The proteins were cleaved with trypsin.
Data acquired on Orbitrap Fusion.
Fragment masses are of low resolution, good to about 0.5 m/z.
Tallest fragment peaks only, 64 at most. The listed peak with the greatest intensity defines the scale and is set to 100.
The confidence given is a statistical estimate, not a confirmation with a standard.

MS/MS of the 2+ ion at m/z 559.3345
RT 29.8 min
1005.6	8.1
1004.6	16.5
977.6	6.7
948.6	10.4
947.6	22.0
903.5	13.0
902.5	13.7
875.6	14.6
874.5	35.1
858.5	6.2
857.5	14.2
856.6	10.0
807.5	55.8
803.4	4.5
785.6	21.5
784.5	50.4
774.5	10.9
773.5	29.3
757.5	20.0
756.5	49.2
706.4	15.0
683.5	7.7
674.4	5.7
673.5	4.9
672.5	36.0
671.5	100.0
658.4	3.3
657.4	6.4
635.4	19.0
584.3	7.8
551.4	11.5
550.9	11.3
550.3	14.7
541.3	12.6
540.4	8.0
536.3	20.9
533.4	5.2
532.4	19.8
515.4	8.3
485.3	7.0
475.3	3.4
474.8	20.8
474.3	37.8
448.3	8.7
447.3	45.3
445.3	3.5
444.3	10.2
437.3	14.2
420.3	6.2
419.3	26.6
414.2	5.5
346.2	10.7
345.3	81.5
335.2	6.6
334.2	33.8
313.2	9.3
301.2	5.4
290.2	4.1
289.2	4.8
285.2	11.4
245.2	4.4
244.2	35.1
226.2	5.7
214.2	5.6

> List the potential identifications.
LGYLLNVTPK
How sure: 99%

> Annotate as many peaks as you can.
226.2 y_2-H2O | 244.2 y_2 | 334.2 b_3 | 345.3 y_3 | 419.3 a_4 | 444.3 y_4 | 445.3 y_4+i | 447.3 b_4 | 448.3 b_4+i | 474.3 y_8^2 | 532.4 a_5 | 540.4 y_5-H2O | 541.3 y_5-NH3 | 550.3 prec-H2O^2 | 657.4 b_6-NH3 | 658.4 b_6-NH3+i | 671.5 y_6 | 672.5 y_6+i | 674.4 b_6 | 756.5 b_7-NH3 | 757.5 b_7-NH3+i | 773.5 b_7 | 774.5 b_7+i | 784.5 y_7 | 785.6 y_7+i | 856.6 b_8-H2O | 857.5 b_8-NH3 | 858.5 b_8-NH3+i | 874.5 b_8 | 875.6 b_8+i | 947.6 y_8 | 948.6 y_8+i | 1004.6 y_9 | 1005.6 y_9+i

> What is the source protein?
DNA-directed RNA polymerase subunit beta' (rpoC, Q8G515, Bifidobacterium longum), residues 114 to 123.

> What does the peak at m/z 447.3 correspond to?
m/z 447.3, ion b_4, the first 4 residues (LGYL), charge 1+.

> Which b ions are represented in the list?
b3, b4, b6, b7 and b8.